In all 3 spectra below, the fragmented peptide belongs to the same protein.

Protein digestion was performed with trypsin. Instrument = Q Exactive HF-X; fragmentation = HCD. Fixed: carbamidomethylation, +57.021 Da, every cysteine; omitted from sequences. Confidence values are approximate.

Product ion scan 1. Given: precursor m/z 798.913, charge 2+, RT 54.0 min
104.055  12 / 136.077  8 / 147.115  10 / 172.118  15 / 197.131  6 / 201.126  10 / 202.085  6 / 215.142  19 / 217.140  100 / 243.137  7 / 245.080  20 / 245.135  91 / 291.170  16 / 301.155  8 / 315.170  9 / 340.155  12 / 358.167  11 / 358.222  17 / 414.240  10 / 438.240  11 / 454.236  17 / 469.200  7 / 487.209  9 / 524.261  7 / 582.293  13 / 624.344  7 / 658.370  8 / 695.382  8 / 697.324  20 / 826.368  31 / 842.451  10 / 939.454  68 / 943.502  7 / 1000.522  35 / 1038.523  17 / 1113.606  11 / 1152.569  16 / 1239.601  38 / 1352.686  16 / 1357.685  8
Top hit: MLLSNVLEDQYGSK
Chance of being right: 99%
Matched peaks: 104.055 immonium M, 136.077 immonium Y, 147.115 y1, 201.126 int LS, 202.085 int SN, 215.142 int LE-CO, 217.140 a2, 243.137 int LE, 245.080 int ED, 245.135 b2, 291.170 y3, 301.155 int SNV, 315.170 int LSN, 340.155 int LED-H2O, 358.167 int LED, 358.222 b3, 414.240 int LSNV, 454.236 y4, 582.293 y5, 658.370 b6, 697.324 y6, 826.368 y7, 939.454 y8, 1038.523 y9, 1152.569 y10, 1239.601 y11, 1352.686 y12

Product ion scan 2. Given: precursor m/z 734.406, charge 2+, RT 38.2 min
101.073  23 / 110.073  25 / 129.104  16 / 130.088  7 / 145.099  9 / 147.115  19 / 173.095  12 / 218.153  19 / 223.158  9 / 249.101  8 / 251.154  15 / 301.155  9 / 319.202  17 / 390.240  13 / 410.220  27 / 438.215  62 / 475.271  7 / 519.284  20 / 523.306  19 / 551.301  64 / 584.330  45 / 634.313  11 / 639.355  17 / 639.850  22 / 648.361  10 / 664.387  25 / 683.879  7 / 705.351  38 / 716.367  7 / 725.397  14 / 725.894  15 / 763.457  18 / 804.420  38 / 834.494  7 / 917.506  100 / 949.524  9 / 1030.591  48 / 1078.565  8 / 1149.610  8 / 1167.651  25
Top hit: TAQHILVADEATAK
Chance of being right: 99%
Matched peaks: 101.073 immonium Q, 110.073 immonium H, 129.104 y1-H2O, 130.088 y1-NH3, 145.099 a2, 147.115 y1, 173.095 b2, 218.153 y2, 223.158 int HI-CO, 251.154 int HI, 301.155 b3, 319.202 y3, 390.240 y4, 410.220 a4, 438.215 b4, 519.284 y5, 523.306 a5, 551.301 b5, 584.330 y11^2, 634.313 y6, 639.355 y12-H2O^2, 639.850 y12-NH3^2, 648.361 y12^2, 664.387 b6, 683.879 y13^2, 705.351 y7, 725.397 p-H2O^2, 725.894 p-NH3^2, 763.457 b7, 804.420 y8, 834.494 b8, 917.506 y9, 949.524 b9, 1030.591 y10, 1078.565 b10, 1149.610 b11, 1167.651 y11

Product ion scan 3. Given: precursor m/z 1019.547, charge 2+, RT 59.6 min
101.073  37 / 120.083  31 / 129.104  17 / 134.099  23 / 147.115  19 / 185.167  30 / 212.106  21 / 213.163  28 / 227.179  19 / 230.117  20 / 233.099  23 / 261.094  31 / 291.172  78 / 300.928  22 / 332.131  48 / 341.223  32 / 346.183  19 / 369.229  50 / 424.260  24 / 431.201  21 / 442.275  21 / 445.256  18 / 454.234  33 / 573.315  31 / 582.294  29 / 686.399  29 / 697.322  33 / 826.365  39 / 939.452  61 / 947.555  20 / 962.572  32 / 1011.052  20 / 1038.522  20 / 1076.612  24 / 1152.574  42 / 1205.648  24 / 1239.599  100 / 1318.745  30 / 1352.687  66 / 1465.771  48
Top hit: VLQTMLLSNVLEDQYGSK
Chance of being right: 99%
Matched peaks: 101.073 immonium Q, 129.104 y1-H2O, 147.115 y1, 185.167 a2, 212.106 int QT-H2O, 213.163 b2, 227.179 int LL, 230.117 int QT, 233.099 int TM, 291.172 y3, 341.223 b3, 346.183 int TML, 424.260 b4-H2O, 442.275 b4, 445.256 int MLLS, 454.234 y4, 573.315 b5, 582.294 y5, 686.399 b6, 697.322 y6, 826.365 y7, 939.452 y8, 1038.522 y9, 1152.574 y10, 1239.599 y11, 1352.687 y12, 1465.771 y13

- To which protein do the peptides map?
  Foldase protein PrsA (prsA, A0AAW9K2S6, Carnobacterium maltaromaticum).

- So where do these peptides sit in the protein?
  VLQTMLLSNVLEDQYGSK (52-69), MLLSNVLEDQYGSK (56-69), TAQHILVADEATAK (141-154).

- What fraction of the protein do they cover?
  32 of the 299 residues, or 11%.